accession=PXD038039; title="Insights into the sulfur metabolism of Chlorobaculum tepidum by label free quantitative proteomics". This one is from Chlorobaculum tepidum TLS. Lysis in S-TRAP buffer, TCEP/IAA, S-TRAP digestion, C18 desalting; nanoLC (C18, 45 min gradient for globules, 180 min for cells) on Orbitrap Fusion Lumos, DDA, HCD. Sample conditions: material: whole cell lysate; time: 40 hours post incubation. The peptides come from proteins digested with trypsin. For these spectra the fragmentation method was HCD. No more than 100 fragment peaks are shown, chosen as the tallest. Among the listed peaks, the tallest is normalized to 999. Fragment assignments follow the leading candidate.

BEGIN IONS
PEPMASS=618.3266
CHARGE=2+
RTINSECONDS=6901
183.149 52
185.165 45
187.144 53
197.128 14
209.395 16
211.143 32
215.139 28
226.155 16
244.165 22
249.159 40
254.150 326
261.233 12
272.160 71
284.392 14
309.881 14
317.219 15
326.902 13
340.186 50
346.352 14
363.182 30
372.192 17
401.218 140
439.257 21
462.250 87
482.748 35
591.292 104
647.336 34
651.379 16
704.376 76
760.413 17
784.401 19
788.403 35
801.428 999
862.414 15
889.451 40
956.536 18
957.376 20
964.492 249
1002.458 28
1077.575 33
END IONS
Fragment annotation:
363.182	y3
462.250	y4
591.292	y5
704.376	y6
801.428	y7
401.218	y7^2
964.492	y8
482.748	y8^2
1077.575	y9
272.160	b3
784.401	y7-17
254.150	b3-18
244.165	a3
183.149	internal-PI-28
187.144	internal-TI-28
197.128	internal-TI-18
211.143	internal-PI
215.139	internal-TI
340.186	internal-PIE
439.257	internal-PIEV
Leading candidate: GTIYPIEVGMR
Chance of being right: 0.99
Theoretical neutral mass: 1234.6380 Da
Matched intensity: 85%
Backbone bonds with an ion: 7 of 10
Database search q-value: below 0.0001
Stretches of unproven order: G1-T2, G9-R11